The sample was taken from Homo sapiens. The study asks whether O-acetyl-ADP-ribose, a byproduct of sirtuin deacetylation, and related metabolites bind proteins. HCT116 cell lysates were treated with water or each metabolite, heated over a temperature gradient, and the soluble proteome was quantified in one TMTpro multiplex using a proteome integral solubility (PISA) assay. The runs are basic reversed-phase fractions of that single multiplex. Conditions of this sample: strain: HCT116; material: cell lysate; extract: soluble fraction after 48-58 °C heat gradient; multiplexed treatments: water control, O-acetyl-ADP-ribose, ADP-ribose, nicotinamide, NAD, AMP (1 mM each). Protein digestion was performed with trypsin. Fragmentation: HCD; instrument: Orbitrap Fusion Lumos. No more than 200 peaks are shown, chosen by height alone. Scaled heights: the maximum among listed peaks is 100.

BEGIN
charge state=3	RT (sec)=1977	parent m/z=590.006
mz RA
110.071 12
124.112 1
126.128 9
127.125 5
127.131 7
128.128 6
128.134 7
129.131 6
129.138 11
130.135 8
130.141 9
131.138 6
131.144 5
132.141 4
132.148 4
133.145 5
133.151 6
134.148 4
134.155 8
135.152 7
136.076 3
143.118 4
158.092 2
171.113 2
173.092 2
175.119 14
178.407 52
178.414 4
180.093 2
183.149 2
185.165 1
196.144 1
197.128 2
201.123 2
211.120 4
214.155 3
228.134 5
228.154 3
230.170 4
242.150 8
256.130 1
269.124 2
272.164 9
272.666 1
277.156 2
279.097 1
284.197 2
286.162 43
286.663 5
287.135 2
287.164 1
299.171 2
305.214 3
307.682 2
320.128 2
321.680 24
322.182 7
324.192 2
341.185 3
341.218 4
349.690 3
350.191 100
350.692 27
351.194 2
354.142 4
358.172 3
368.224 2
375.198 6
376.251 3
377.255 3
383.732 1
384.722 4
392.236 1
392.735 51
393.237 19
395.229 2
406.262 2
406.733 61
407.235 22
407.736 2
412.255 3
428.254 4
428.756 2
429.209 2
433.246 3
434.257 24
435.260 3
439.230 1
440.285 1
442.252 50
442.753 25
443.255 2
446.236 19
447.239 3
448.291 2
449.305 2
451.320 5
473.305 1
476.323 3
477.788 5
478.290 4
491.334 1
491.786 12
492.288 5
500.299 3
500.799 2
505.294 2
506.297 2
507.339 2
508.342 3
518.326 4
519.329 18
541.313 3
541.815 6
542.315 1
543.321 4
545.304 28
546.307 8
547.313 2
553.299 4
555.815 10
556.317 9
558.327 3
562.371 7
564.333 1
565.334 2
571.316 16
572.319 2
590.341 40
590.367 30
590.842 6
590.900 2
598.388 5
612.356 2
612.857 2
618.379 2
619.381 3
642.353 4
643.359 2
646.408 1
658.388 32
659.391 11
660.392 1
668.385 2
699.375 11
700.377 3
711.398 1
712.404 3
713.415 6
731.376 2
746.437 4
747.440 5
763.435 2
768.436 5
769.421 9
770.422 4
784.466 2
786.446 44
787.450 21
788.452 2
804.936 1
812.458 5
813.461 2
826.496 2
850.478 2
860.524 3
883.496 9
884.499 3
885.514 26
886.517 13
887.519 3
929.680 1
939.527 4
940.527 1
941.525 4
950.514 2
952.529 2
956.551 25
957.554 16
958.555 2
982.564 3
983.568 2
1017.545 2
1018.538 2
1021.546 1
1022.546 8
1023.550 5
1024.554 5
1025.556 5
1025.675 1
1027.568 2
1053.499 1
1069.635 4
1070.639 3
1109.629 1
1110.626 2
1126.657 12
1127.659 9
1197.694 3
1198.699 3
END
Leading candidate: [TMTpro]-EHAGLAVQLVAAER (confidence 99%)
PTMs: a TMTpro tag on the N-terminus | Intensity explained: 70% | Bond coverage: 12 of 13 | From protein: Rootletin (CROCC, Q5TZA2) | Residues: 877-890 | Species: Homo sapiens | Precursor neutral mass: 1766.996 Da | Residues the ladder does not order: A12-E13
Assigned peaks: 175.119 [y1] | 375.198 [y3] | 446.236 [y4] | 545.304 [y5] | 658.388 [y6] | 786.446 [y7] | 885.514 [y8] | 956.551 [y9] | 1069.635 [y10] | 1126.657 [y11] | 1197.694 [y12] | 434.257 [b1] | 571.316 [b2] | 286.162 [b2++] | 642.353 [b3] | 321.680 [b3++] | 699.375 [b4] | 350.191 [b4++] | 812.458 [b5] | 406.733 [b5++] | 883.496 [b6] | 442.252 [b6++] | 982.564 [b7] | 491.786 [b7++] | 1110.626 [b8] | 555.815 [b8++] | 612.356 [b9++] | 158.092 [y1-NH3] | 287.135 [y2-NH3] | 358.172 [y3-NH3] | 429.209 [y4-NH3] | 768.436 [y7-H2O] | 769.421 [y7-NH3] | 384.722 [y7-H2O++] | 939.527 [y9-NH3] | 1109.629 [y11-NH3] | 553.299 [b2-H2O] | 277.156 [b2-H2O++] | 341.185 [b4-H2O++] | 433.246 [b6-H2O++] | 406.262 [a1] | 543.321 [a2] | 784.466 [a5] | 143.118 [internal GL-CO] | 171.113 [internal GL] | 214.155 [internal QL-CO] | 228.134 [internal VQ] | 242.150 [internal QL] | 284.197 [internal LAV] | 299.171 [internal AVQ] | 341.218 [internal VQL] | 412.255 [internal LAVQ] | 440.285 [internal VQLV] | 110.071 [immonium H] | 305.214 [whole tag] | 126.128 [tag reporter] | 127.125 [tag reporter] | 127.131 [tag reporter] | 128.128 [tag reporter] | 128.134 [tag reporter] | 129.131 [tag reporter] | 129.138 [tag reporter] | 130.135 [tag reporter] | 130.141 [tag reporter] | 131.138 [tag reporter] | 131.144 [tag reporter] | 132.141 [tag reporter] | 132.148 [tag reporter] | 133.145 [tag reporter] | 133.151 [tag reporter] | 134.148 [tag reporter] | 134.155 [tag reporter] | 135.152 [tag reporter] | 286.663 [b2++ M+1] | 287.164 [b2++ M+2] | 322.182 [b3++ M+1] | 350.692 [b4++ M+1] | 351.194 [b4++ M+2] | 407.235 [b5++ M+1] | 407.736 [b5++ M+2] | 435.260 [b1 M+1] | 442.753 [b6++ M+1] | 443.255 [b6++ M+2] | 447.239 [y4 M+1] | 492.288 [b7++ M+1] | 546.307 [y5 M+1] | 547.313 [y5 M+2] | 556.317 [b8++ M+1] | 572.319 [b2 M+1] | 612.857 [b9++ M+1] | 643.359 [b3 M+1] | 659.391 [y6 M+1] | 660.392 [y6 M+2] | 700.377 [b4 M+1] | 770.422 [y7-NH3 M+1] | 787.450 [y7 M+1] | 788.452 [y7 M+2] | 813.461 [b5 M+1] | 884.499 [b6 M+1] | 886.517 [y8 M+1] | 887.519 [y8 M+2] | 940.527 [y9-NH3 M+1] | 957.554 [y9 M+1] | 958.555 [y9 M+2] | 983.568 [b7 M+1] | 1070.639 [y10 M+1] | 1127.659 [y11 M+1] | 1198.699 [y12 M+1]